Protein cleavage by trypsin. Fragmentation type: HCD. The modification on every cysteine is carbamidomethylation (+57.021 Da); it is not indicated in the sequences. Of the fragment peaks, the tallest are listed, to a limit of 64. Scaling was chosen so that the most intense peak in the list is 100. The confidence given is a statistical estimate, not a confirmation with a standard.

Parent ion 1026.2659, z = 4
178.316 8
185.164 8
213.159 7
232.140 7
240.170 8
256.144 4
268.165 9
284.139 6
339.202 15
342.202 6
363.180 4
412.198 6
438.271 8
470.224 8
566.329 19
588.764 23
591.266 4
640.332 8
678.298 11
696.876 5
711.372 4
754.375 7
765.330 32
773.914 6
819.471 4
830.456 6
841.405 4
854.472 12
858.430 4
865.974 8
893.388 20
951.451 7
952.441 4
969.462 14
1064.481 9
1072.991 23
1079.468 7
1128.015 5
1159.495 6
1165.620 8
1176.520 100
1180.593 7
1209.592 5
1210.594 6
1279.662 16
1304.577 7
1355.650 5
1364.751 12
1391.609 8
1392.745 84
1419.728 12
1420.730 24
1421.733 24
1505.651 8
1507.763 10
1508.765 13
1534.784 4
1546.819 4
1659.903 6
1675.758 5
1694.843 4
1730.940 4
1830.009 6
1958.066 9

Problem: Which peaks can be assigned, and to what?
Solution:
* 232.140 = y2
* 363.180 = y3
* 591.266 = y5
* 678.298 = y6
* 765.330 = y7
* 893.388 = y8
* 1079.468 = y9
* 1176.520 = y10
* 588.764 = y10²⁺
* 1304.577 = y11
* 1391.609 = y12
* 1505.651 = y13
* 1675.758 = y15
* 1072.991 = y20²⁺
* 1355.650 = y26²⁺
* 213.159 = b2
* 342.202 = b3
* 854.472 = b8
* 1165.620 = b11
* 1279.662 = b13
* 640.332 = b13²⁺
* 1392.745 = b14
* 696.876 = b14²⁺
* 1546.819 = b16
* 773.914 = b16²⁺
* 1659.903 = b17
* 830.456 = b17²⁺
* 1730.940 = b18
* 865.974 = b18²⁺
* 1830.009 = b19
* 1958.066 = b20
* 1159.495 = y10-NH3
* 1064.481 = y20-NH3²⁺
* 1128.015 = y21-H2O²⁺
* 185.164 = a2
* 1364.751 = a14
* 256.144 = int(PW-CO)
* 268.165 = int(GLP)
* 284.139 = int(PW)
* 339.202 = int(PGIA)
* 412.198 = int(QPW)
* 438.271 = int(PGIAV)
* 470.224 = int(PGVTD)
* 566.329 = int(PGIAVQ)

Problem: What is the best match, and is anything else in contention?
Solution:
- IVEVDAARPVDGGLPGIAVQPGVTDGLNSQPWQSSNNMGR (0.99)

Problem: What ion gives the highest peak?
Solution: The m/z 1176.520 peak is y10, meaning the last 10 residues (PWQSSNNMGR), charge 1+.

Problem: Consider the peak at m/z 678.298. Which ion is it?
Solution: m/z 678.298 = y6; the last 6 residues (SNNMGR), charge 1+.

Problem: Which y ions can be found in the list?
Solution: y2, y3, y5, y6, y7, y8, y9, y10, y11, y12, y13, y15, y20 and y26.